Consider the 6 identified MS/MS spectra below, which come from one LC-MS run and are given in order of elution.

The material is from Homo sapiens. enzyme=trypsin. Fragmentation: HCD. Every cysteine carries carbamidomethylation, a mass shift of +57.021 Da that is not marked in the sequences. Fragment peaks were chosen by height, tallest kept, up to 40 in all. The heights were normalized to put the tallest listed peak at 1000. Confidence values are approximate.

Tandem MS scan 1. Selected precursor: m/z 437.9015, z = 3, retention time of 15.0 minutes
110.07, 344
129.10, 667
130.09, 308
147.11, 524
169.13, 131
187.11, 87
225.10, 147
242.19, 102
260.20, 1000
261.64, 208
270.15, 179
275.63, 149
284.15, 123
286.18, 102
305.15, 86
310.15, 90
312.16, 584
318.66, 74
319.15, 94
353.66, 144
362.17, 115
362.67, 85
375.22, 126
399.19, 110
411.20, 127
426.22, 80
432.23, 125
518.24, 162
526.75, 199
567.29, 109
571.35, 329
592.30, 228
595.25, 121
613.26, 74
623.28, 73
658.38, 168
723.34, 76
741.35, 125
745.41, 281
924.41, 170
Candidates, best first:
* KDVSHSSPVDLK (prob. 99%)
Elemental formula: C56H94N16O20
Calculated monoisotopic mass: 1310.6830 Da
Neutral mass: 1310.683 Da
Residues the ladder does not order: D2-H5, P8-V9
What each peak is:
110.07 → immonium H
129.10 → y1-18
130.09 → y1-17
147.11 → y1
187.11 → int(VS)
225.10 → int(SH)
242.19 → y2-18
260.20 → y2
275.63 → b5-17^2+
284.15 → b5^2+
286.18 → y5^2+
312.16 → int(PVD)
318.66 → b6-18^2+
319.15 → b6-17^2+
362.17 → b7-18^2+
362.67 → b7-17^2+
375.22 → y3
399.19 → int(SPVD)
411.20 → b8-17^2+
432.23 → precursor-17^3+
518.24 → b10-17^2+
526.75 → b10^2+
567.29 → b5
571.35 → y5
592.30 → y11^2+
658.38 → y6
723.34 → b7-18
741.35 → b7
745.41 → y7

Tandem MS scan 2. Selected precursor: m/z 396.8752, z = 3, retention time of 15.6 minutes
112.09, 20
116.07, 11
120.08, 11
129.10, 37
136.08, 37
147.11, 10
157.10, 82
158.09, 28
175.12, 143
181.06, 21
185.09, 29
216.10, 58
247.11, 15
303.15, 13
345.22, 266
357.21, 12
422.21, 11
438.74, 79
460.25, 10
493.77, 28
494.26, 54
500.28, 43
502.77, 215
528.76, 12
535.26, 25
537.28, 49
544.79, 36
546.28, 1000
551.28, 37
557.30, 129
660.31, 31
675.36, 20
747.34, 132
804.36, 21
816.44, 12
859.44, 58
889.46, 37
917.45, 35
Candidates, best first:
* PSQYRPDGLR (prob. 99%)
Elemental formula: C51H81N17O16
Calculated monoisotopic mass: 1187.6047 Da
Neutral mass: 1187.604 Da
Residues the ladder does not order: G8-L9
What each peak is:
112.09 → immonium R-17
136.08 → immonium Y
157.10 → a2
158.09 → y1-17
175.12 → y1
185.09 → b2
216.10 → int(SQ)
345.22 → y3
357.21 → y6^2+
438.74 → y7^2+
460.25 → y4
493.77 → y8-18^2+
494.26 → y8-17^2+
502.77 → y8^2+
535.26 → int(SQYR)
537.28 → y9-18^2+
546.28 → y9^2+
557.30 → y5
859.44 → y7-17

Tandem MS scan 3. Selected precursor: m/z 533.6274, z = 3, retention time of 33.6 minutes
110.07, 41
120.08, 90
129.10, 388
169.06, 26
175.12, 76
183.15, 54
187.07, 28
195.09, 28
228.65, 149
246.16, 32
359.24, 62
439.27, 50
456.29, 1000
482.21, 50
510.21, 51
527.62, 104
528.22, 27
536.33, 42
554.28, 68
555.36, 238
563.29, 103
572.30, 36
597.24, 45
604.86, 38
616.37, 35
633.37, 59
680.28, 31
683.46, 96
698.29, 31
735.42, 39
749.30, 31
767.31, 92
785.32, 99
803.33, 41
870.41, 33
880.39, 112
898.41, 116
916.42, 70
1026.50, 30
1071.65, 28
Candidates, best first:
* EGFGHSTSLKVPLAR (prob. 99%)
Elemental formula: C71H115N21O21
Calculated monoisotopic mass: 1597.8576 Da
Neutral mass: 1597.860 Da
Residues the ladder does not order: S6-S8
What each peak is:
110.07 → immonium H
120.08 → immonium F
169.06 → b2-18
175.12 → y1
187.07 → b2
195.09 → int(GH)
228.65 → y4^2+
246.16 → y2
359.24 → y3
439.27 → y4-17
456.29 → y4
510.21 → b5-18
527.62 → precursor-18^3+
528.22 → b5
536.33 → y10^2+
555.36 → y5
563.29 → b11-18^2+
572.30 → b11^2+
597.24 → b6-18
604.86 → y11^2+
633.37 → y12^2+
683.46 → y6
698.29 → b7-18
735.42 → y14^2+
785.32 → b8-18
803.33 → b8
898.41 → b9-18
916.42 → b9
1026.50 → b10-18
1071.65 → y10

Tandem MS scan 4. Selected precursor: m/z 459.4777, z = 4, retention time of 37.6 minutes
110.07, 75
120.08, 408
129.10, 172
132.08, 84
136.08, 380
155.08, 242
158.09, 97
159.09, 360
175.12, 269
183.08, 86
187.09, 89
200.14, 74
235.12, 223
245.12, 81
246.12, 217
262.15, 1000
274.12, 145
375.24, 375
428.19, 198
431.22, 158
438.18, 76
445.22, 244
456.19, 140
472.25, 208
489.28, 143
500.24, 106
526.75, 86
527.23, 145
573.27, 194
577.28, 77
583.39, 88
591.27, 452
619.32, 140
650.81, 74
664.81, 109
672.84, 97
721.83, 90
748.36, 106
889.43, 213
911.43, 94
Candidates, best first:
* EASWAKPHYEFNLSR (prob. 90%)
Elemental formula: C84H119N23O24
Calculated monoisotopic mass: 1833.8798 Da
Neutral mass: 1833.882 Da
Residues the ladder does not order: E1-F11
What each peak is:
110.07 → immonium H
120.08 → immonium F
136.08 → immonium Y
158.09 → y1-17
159.09 → immonium W
175.12 → y1
183.08 → b2-18
200.14 → int(AK)
235.12 → int(PH)
245.12 → y2-17
246.12 → int(SW-28)
262.15 → y2
274.12 → int(SW)
375.24 → y3
445.22 → b8-18^2+
456.19 → b4-18
472.25 → y4-17
489.28 → y4
526.75 → b9-18^2+
527.23 → b5-18
573.27 → y9-17^2+
591.27 → b10-18^2+
619.32 → y5-17
664.81 → b11-18^2+
672.84 → y11-17^2+
721.83 → b12-18^2+
748.36 → y6-17
889.43 → b8-18
911.43 → y7-17

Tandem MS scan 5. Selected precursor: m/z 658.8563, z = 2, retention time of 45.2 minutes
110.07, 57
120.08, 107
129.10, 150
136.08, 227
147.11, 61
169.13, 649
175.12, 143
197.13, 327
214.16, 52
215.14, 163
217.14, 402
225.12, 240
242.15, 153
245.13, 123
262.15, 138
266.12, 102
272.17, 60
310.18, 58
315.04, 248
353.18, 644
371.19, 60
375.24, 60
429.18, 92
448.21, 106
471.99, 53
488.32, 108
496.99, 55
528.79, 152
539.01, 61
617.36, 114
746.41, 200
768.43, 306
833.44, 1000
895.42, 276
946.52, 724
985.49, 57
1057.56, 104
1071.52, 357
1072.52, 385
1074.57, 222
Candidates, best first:
* (ac)-SLQISEELLSR (prob. 99%)
Elemental formula: C56H97N15O21
Calculated monoisotopic mass: 1315.6983 Da
Neutral mass: 1315.698 Da
Residues the ladder does not order: S1-Q3
What each peak is:
175.12 → y1
214.16 → int(LQ-28)
215.14 → a2
225.12 → b2-18
242.15 → int(LQ)
262.15 → y2
353.18 → b3-18
371.19 → b3
375.24 → y3
488.32 → y4
528.79 → y9-18^2+
617.36 → y5
746.41 → y6
833.44 → y7
946.52 → y8
1057.56 → y9-17

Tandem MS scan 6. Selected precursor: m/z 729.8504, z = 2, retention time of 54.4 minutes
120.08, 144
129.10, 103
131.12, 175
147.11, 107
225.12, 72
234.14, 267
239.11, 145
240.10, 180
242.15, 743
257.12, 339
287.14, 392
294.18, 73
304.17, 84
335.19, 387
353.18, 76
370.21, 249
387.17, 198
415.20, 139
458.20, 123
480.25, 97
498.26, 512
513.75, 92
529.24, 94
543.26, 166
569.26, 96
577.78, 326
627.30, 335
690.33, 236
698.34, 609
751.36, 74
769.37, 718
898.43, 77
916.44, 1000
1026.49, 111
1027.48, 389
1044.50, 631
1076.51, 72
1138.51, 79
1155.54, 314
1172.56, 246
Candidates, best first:
* (ac)-MIQQFAAEYTSK (prob. 99%)
Elemental formula: C65H99N15O21S
Calculated monoisotopic mass: 1457.6861 Da
Neutral mass: 1457.686 Da
Residues the ladder does not order: M1-I2
What each peak is:
120.08 → immonium F
129.10 → y1-18
147.11 → y1
234.14 → y2
242.15 → int(IQ)
257.12 → int(QQ)
287.14 → b2
335.19 → y3
370.21 → int(IQQ)
415.20 → b3
480.25 → y4-18
498.26 → y4
513.75 → y9-18^2+
543.26 → b4
577.78 → y10-18^2+
627.30 → y5
690.33 → b5
698.34 → y6
751.36 → y7-18
769.37 → y7
898.43 → y8-18
916.44 → y8
1026.49 → y9-18
1027.48 → y9-17
1044.50 → y9
1155.54 → y10-17
1172.56 → y10